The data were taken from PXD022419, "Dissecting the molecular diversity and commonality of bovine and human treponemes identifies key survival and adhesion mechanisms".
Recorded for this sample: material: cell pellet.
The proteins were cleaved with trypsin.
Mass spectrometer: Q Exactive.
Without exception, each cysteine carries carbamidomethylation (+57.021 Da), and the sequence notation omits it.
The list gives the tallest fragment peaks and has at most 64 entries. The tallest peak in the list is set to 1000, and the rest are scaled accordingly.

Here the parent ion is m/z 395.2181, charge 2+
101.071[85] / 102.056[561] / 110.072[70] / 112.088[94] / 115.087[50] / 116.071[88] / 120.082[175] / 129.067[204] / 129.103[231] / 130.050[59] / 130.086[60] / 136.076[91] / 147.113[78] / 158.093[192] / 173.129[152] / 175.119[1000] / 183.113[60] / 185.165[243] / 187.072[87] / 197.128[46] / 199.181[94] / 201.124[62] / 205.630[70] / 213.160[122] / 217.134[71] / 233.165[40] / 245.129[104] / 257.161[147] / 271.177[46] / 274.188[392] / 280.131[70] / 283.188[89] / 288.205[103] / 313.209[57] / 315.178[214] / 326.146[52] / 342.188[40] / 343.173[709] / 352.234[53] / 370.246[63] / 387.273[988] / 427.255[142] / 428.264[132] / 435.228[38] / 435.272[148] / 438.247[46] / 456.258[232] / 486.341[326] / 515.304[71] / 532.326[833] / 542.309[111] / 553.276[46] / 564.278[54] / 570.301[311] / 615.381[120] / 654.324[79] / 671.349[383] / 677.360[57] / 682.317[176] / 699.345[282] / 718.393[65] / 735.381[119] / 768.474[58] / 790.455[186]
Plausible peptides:
1. AGEPFIR, probability 99%
PTMs: none
Calculated mass: 788.4181 Da
Precursor error: +4.5 ppm
Matched intensity: 32%
Cleavages seen: 6 of 6
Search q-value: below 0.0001
Neutral mass: 788.422 Da
Peak assignments:
101.071[85] a2 / 102.056[561] imm(E) / 110.072[70] unassigned / 112.088[94] imm(R-NH3) / 115.087[50] unassigned / 116.071[88] unassigned / 120.082[175] imm(F) / 129.067[204] b2 / 129.103[231] unassigned / 130.050[59] unassigned / 130.086[60] unassigned / 136.076[91] unassigned / 147.113[78] unassigned / 158.093[192] y1-NH3 / 173.129[152] unassigned / 175.119[1000] y1 / 183.113[60] unassigned / 185.165[243] unassigned / 187.072[87] unassigned / 197.128[46] unassigned / 199.181[94] unassigned / 201.124[62] unassigned / 205.630[70] unassigned / 213.160[122] unassigned / 217.134[71] unassigned / 233.165[40] unassigned / 245.129[104] unassigned / 257.161[147] unassigned / 271.177[46] y2-NH3 / 274.188[392] unassigned / 280.131[70] unassigned / 283.188[89] unassigned / 288.205[103] y2 / 313.209[57] unassigned / 315.178[214] unassigned / 326.146[52] unassigned / 342.188[40] unassigned / 343.173[709] unassigned / 352.234[53] unassigned / 370.246[63] unassigned / 387.273[988] unassigned / 427.255[142] unassigned / 428.264[132] unassigned / 435.228[38] unassigned / 435.272[148] y3 / 438.247[46] unassigned / 456.258[232] unassigned / 486.341[326] unassigned / 515.304[71] y4-NH3 / 532.326[833] y4 / 542.309[111] unassigned / 553.276[46] unassigned / 564.278[54] unassigned / 570.301[311] unassigned / 615.381[120] unassigned / 654.324[79] unassigned / 671.349[383] unassigned / 677.360[57] unassigned / 682.317[176] unassigned / 699.345[282] unassigned / 718.393[65] y6 / 735.381[119] unassigned / 768.474[58] unassigned / 790.455[186] unassigned
Probably mixed in: RGEINEVLVR, charge 3, m/z 395.56; its peaks: y2 274.188, b3 343.173, y3 387.273, b4 456.258, y4 486.341, b5 570.301, y5 615.381, b6 699.345